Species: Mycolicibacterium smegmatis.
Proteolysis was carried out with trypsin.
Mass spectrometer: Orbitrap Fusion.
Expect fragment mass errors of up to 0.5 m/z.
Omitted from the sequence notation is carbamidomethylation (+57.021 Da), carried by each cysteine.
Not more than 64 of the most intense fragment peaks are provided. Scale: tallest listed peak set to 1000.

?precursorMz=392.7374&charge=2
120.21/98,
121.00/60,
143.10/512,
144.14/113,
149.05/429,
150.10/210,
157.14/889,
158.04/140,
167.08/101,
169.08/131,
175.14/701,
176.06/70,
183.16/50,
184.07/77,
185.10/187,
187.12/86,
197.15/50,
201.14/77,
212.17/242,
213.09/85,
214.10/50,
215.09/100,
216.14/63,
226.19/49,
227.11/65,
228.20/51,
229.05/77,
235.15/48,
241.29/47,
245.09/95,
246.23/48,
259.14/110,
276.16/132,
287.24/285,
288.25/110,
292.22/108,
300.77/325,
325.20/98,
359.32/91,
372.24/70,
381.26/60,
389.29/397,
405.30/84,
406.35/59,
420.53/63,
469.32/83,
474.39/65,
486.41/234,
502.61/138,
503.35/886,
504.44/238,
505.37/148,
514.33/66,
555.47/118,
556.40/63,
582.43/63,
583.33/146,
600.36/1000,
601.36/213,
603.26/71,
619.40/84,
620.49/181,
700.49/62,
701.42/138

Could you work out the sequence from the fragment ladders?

The 2+ precursor at m/z 392.7374 corresponds to a neutral mass of 783.460 Da.

Starting from water plus a proton (19.018), the y series reads from the C-terminus:
y1 175.14: +156.12 = R
y2 276.16: +101.02 = T
y3 389.29: +113.13 = L/I
y4 503.35: +114.06 = N
y5 600.36: +97.01 = P
MH+ exceeds the last y ion by 184.11, corresponding to a gap that may be A + L/I, or P + S (this step gives no order)

So far the sequence reads <184.11>PNLTR, with masses in place of the unread parts. Any L could be I.

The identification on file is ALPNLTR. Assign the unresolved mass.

AL accounts for the 184.11 gap (calc. 184.121).
Calculated mass 783.460 Da; observed 783.460 Da.

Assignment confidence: 98%
Assigned peaks: a2+ or y1-H2O+ (157.14) | b2-H2O+ (167.08) | y1+ (175.14) | b2+ (185.10) | y2-NH3+ (259.14) | y2+ (276.16) | y5++ (300.77) | y3-NH3+ (372.24) | y3+ (389.29) | y4+ (503.35) | y4+ M+1 (504.44) | y5-NH3+ (583.33) | y5+ (600.36) | y5+ M+1 (601.36)